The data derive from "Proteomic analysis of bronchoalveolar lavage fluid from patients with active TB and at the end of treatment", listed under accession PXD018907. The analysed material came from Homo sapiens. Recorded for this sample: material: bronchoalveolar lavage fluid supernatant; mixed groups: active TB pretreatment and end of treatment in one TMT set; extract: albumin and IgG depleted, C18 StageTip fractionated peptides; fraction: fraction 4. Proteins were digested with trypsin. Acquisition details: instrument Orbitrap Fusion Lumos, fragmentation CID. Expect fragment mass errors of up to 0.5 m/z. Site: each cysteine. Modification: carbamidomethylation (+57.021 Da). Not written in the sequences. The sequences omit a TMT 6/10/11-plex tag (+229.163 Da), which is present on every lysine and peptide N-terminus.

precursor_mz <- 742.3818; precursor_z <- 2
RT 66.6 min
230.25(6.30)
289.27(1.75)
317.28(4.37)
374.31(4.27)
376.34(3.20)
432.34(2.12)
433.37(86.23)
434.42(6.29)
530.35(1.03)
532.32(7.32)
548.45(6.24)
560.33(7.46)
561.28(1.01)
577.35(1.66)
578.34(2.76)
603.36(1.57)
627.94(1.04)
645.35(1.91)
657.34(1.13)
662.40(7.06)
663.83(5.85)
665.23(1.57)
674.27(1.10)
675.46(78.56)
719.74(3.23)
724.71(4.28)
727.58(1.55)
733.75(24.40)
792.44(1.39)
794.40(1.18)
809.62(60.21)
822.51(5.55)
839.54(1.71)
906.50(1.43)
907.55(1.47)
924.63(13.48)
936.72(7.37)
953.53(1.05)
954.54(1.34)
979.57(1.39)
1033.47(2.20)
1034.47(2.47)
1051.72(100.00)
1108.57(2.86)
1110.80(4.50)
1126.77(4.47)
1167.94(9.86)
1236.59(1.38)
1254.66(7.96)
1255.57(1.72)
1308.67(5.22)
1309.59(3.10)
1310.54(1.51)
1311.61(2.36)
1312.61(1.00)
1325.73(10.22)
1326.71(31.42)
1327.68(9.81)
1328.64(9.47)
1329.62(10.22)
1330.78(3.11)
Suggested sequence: SGWDFNDGK, 99%
Precursor mass error: -1.2 ppm
Matched intensity: 74%
Termini: one end was not made by the enzyme
Residues the ladder does not order: none
Annotated peaks: 1051.72 b7, 433.37 y2, 675.46 b4, 809.62 y5, 733.75 p-18^2, 924.63 y6, 1167.94 y8, 560.33 b3, 936.72 b6, 532.32 a3, 662.40 y4, 434.42 y2 isotope, 548.45 y3, 822.51 b5, 1110.80 y7, 317.28 b1, 374.31 b2, 376.34 y1, 1108.57 b8, 1034.47 b7-17, 1033.47 b7-18, 561.28 b3 isotope